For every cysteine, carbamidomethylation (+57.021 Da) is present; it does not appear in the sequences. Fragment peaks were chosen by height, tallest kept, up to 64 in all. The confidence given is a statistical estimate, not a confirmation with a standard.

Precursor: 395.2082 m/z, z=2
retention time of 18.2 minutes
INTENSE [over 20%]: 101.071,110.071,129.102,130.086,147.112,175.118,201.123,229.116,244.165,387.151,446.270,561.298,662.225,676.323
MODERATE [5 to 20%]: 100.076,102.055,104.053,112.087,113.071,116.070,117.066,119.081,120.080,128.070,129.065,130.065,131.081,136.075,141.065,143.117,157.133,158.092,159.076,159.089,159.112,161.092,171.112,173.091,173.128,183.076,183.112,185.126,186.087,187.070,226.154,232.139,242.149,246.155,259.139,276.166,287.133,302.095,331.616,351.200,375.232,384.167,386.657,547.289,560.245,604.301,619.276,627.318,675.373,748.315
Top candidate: IDDAVTR
Reliability: 99%
PTMs: none | Elemental formula: C32H56N10O13 | Residues the ladder does not order: none
Peak assignments:
- 175.118: y1
- 276.166: y2
- 375.232: y3
- 446.270: y4
- 561.298: y5
- 676.323: y6
- 229.116: b2
- 158.092: y1-NH3
- 259.139: y2-NH3
- 201.123: a2
- 302.095: int. DDA
- 112.087: immonium R-NH3

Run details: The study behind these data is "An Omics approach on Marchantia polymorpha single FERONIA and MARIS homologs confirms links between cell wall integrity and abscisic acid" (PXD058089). The biological material was derived from Marchantia polymorpha. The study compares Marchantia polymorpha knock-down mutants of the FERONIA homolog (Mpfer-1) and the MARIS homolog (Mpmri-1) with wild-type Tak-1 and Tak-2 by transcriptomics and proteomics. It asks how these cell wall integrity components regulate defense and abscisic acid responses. The sample: run type: fraction series; material: thallus with rhizoids; pooled conditions: Tak-1, Tak-2, Mpfer-1, Mpmri-1; extract: strong cation exchange fractionation; fraction: SCX fraction 7. Enzyme used for proteolysis: trypsin. The peptide ions were fragmented by HCD; the mass spectrometer was Q Exactive Plus.